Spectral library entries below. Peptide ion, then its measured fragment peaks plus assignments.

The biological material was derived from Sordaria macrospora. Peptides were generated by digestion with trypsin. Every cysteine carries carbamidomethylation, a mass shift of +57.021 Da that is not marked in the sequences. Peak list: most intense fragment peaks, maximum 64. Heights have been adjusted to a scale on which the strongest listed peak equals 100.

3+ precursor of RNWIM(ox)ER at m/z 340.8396
pico 72.057 intens. 2
pico 72.082 intens. 5
pico 73.640 intens. 1
pico 75.380 intens. 2
pico 78.801 intens. 2
pico 78.885 intens. 2
pico 82.493 intens. 2
pico 82.597 intens. 2
pico 84.082 intens. 4
pico 86.097 intens. 89 Imm-L/I
pico 91.058 intens. 4
pico 96.509 intens. 2
pico 110.072 intens. 3
pico 112.087 intens. 3 Imm-R-NH3
pico 120.081 intens. 12
pico 126.411 intens. 2
pico 126.421 intens. 2
pico 126.438 intens. 4
pico 128.614 intens. 2
pico 129.102 intens. 9
pico 130.065 intens. 18
pico 136.077 intens. 3 b2++
pico 147.113 intens. 4
pico 159.091 intens. 14 Imm-W
pico 168.662 intens. 2
pico 170.060 intens. 3
pico 175.119 intens. 21 y1+
pico 198.128 intens. 13
pico 215.122 intens. 18
pico 262.921 intens. 11
pico 271.151 intens. 28 b2+
pico 287.134 intens. 2 y2-NH3+
pico 288.178 intens. 5
pico 301.839 intens. 7
pico 304.162 intens. 12 y2+
pico 304.877 intens. 24
pico 305.861 intens. 15
pico 322.887 intens. 100
pico 323.019 intens. 11
pico 323.872 intens. 28
pico 342.997 intens. 3
pico 345.199 intens. 7
pico 352.160 intens. 3
pico 359.028 intens. 41
pico 360.175 intens. 9
pico 370.170 intens. 6
pico 387.198 intens. 73 y3-CH4SO+
pico 413.262 intens. 3
pico 422.171 intens. 3
pico 429.235 intens. 52 a3+
pico 451.196 intens. 52 y3+
pico 457.230 intens. 58 b3+
pico 500.279 intens. 5 y4-CH4SO+
pico 564.281 intens. 4 y4+
pico 570.311 intens. 6 b4+
pico 760.985 intens. 4
Reliability: 0.99

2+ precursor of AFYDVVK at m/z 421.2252
pico 70.066 intens. 5
pico 72.081 intens. 15 Imm-V
pico 84.081 intens. 3 Imm-K-NH3
pico 86.096 intens. 4
pico 120.081 intens. 100 Imm-F
pico 126.458 intens. 1
pico 129.102 intens. 12 y1-H2O+
pico 130.086 intens. 6 y1-NH3+
pico 136.076 intens. 14 Imm-Y
pico 147.113 intens. 18 y1+
pico 171.150 intens. 1 internal VV-CO
pico 172.071 intens. 1
pico 191.117 intens. 99 a2+
pico 198.083 intens. 2
pico 199.145 intens. 1 internal VV
pico 215.102 intens. 3 internal DV
pico 219.112 intens. 16 b2+
pico 228.170 intens. 4 y2-H2O+
pico 246.181 intens. 21 y2+
pico 279.097 intens. 16 internal YD
pico 283.144 intens. 5
pico 314.171 intens. 1 internal DVV
pico 345.249 intens. 12 y3+
pico 350.169 intens. 4
pico 378.165 intens. 30 internal YDV
pico 426.165 intens. 7 internal FYD
pico 449.242 intens. 3
pico 460.277 intens. 13 y4+
pico 477.233 intens. 3 internal YDVV
pico 525.227 intens. 1
pico 623.339 intens. 46 y5+
pico 630.359 intens. 2
pico 770.401 intens. 3 y6+
Reliability: 0.99

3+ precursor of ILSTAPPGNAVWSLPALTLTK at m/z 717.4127
pico 159.086 intens. 20
pico 169.097 intens. 4 internal AP
pico 199.180 intens. 16 a2+
pico 227.175 intens. 12 b2+
pico 242.113 intens. 3
pico 248.161 intens. 4 y2+
pico 256.108 intens. 3 internal WS-H2O
pico 274.118 intens. 1 internal WS
pico 282.180 intens. 5 internal LPA
pico 284.161 intens. 1
pico 301.838 intens. 2
pico 314.208 intens. 2 b3+
pico 355.197 intens. 6
pico 361.243 intens. 3 y3+
pico 365.217 intens. 10
pico 366.177 intens. 10 internal PPGN
pico 369.193 intens. 4
pico 373.209 intens. 8 internal LSTA
pico 383.232 intens. 5
pico 397.244 intens. 1 b4-H2O+
pico 409.218 intens. 3
pico 437.214 intens. 23 internal PPGNA
pico 450.269 intens. 2
pico 458.297 intens. 2 a5+
pico 461.753 intens. 1
pico 462.293 intens. 8 y4+
pico 468.280 intens. 2 b5-H2O+
pico 478.304 intens. 6
pico 486.291 intens. 6 b5+
pico 496.313 intens. 3 internal PALTL
pico 508.282 intens. 5
pico 519.255 intens. 1
pico 536.282 intens. 19 internal PPGNAV
pico 565.332 intens. 2 y10++
pico 575.376 intens. 4 y5+
pico 579.346 intens. 3
pico 597.361 intens. 2 internal PALTLT
pico 646.410 intens. 3 y6+
pico 649.363 intens. 2
pico 675.354 intens. 2
pico 696.324 intens. 6
pico 722.360 intens. 3
pico 725.447 intens. 5 y7-H2O+
pico 743.465 intens. 100 y7+
pico 791.379 intens. 6
pico 795.391 intens. 2
pico 809.397 intens. 4
pico 824.470 intens. 3 y16-NH3++
pico 832.971 intens. 9 y16++
pico 833.471 intens. 24
pico 851.450 intens. 8 b9+
pico 856.550 intens. 11 y8+
pico 904.471 intens. 10
pico 907.476 intens. 1
pico 922.495 intens. 20 b10+
pico 943.581 intens. 29 y9+
pico 1003.541 intens. 4 b11-H2O+
pico 1021.560 intens. 11 b11+
pico 1129.660 intens. 38 y10+
pico 1147.606 intens. 2
pico 1228.714 intens. 4 y11+
pico 1276.677 intens. 1 b13-H2O+
pico 1277.645 intens. 1 b13-NH3+
pico 1287.662 intens. 1
Reliability: 0.99

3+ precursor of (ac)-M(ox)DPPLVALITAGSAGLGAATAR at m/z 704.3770
pico 148.043 intens. 3
pico 162.058 intens. 10 a1+
pico 173.092 intens. 4 internal TA
pico 175.119 intens. 10 y1+
pico 183.149 intens. 4 internal PL-CO
pico 185.092 intens. 3 internal DP-CO
pico 190.053 intens. 100 b1+
pico 211.144 intens. 4 internal PL
pico 213.086 intens. 5 internal DP
pico 241.082 intens. 6 b2-CH4SO+
pico 280.201 intens. 4
pico 305.080 intens. 23 b2+
pico 308.196 intens. 12 internal PPL
pico 310.139 intens. 6 internal DPP
pico 310.212 intens. 3 internal PLV
pico 347.205 intens. 4 y3+
pico 379.272 intens. 5
pico 381.250 intens. 3 internal PLVA
pico 395.226 intens. 5
pico 402.131 intens. 11 b3+
pico 407.267 intens. 18 internal PPLV
pico 418.240 intens. 11 y4+
pico 423.223 intens. 10 internal DPPL
pico 478.302 intens. 12 internal PPLVA
pico 489.279 intens. 18 y5+
pico 494.332 intens. 3 internal PLVAL
pico 499.180 intens. 3 b4+
pico 522.290 intens. 12
pico 546.299 intens. 81 y6+
pico 584.278 intens. 3 a5+
pico 591.385 intens. 17 internal PPLVAL
pico 593.332 intens. 22
pico 599.314 intens. 3
pico 612.267 intens. 13 b5+
pico 659.377 intens. 13 y7+
pico 660.389 intens. 3
pico 706.413 intens. 27
pico 711.336 intens. 12 b6+
pico 716.403 intens. 97 y8+
pico 782.369 intens. 12 b7+
pico 787.435 intens. 23 y9+
pico 788.450 intens. 7
pico 805.516 intens. 7
pico 819.498 intens. 28
pico 874.476 intens. 29 y10+
pico 895.501 intens. 2 y20-NH3++
pico 904.011 intens. 3 y20++
pico 904.532 intens. 16
pico 914.463 intens. 3 y11-NH3+
pico 920.537 intens. 4
pico 931.495 intens. 98 y11+
pico 973.568 intens. 8
pico 1002.533 intens. 39 y12+
pico 1085.561 intens. 7 y13-H2O+
pico 1103.580 intens. 66 y13+
pico 1216.665 intens. 26 y14+
pico 1329.751 intens. 3 y15+
pico 1330.731 intens. 8
pico 1396.322 intens. 2
pico 1400.775 intens. 12 y16+
pico 1401.789 intens. 19 y16+ isotope
pico 1500.834 intens. 3
pico 1613.886 intens. 3
pico 2014.785 intens. 3
Reliability: 0.99

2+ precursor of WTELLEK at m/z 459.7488
pico 70.066 intens. 23
pico 72.081 intens. 19
pico 74.061 intens. 6 Imm-T
pico 84.045 intens. 20 Imm-E-H2O
pico 84.081 intens. 28 Imm-K-NH3
pico 86.097 intens. 75 Imm-L/I
pico 101.071 intens. 7
pico 102.055 intens. 15 Imm-E
pico 110.072 intens. 13
pico 120.081 intens. 47
pico 129.102 intens. 42 y1-H2O+
pico 130.065 intens. 42
pico 130.086 intens. 26 y1-NH3+
pico 132.081 intens. 35
pico 136.076 intens. 4
pico 144.081 intens. 4
pico 147.113 intens. 49 y1+
pico 159.092 intens. 100 Imm-W
pico 159.113 intens. 19
pico 160.076 intens. 6
pico 170.060 intens. 51
pico 175.120 intens. 7
pico 186.124 intens. 15
pico 187.071 intens. 5
pico 187.108 intens. 5
pico 187.144 intens. 6
pico 215.139 intens. 5
pico 231.114 intens. 40
pico 232.140 intens. 6
pico 240.134 intens. 12
pico 242.128 intens. 4
pico 243.112 intens. 7
pico 249.124 intens. 9
pico 253.096 intens. 4
pico 258.144 intens. 31 y2-H2O+
pico 260.139 intens. 5 a2+
pico 271.107 intens. 10
pico 276.154 intens. 23 y2+
pico 337.188 intens. 5
pico 341.204 intens. 11
pico 344.181 intens. 15 internal TEL
pico 353.211 intens. 7
pico 371.175 intens. 6
pico 382.137 intens. 5
pico 389.240 intens. 20 y3+
pico 400.149 intens. 13
pico 429.228 intens. 4
pico 437.240 intens. 7
pico 451.237 intens. 14 precursor-NH3++
pico 457.264 intens. 5 internal TELL
pico 485.240 intens. 9
pico 485.261 intens. 8 internal ELLE
pico 502.325 intens. 26 y4+
pico 513.233 intens. 15
pico 515.767 intens. 8
pico 544.346 intens. 11
pico 551.288 intens. 8
pico 598.331 intens. 8
pico 613.351 intens. 8 y5-H2O+
pico 631.365 intens. 22 y5+
pico 705.408 intens. 12
pico 731.447 intens. 5
pico 732.417 intens. 38 y6+
pico 772.406 intens. 4
Reliability: 0.99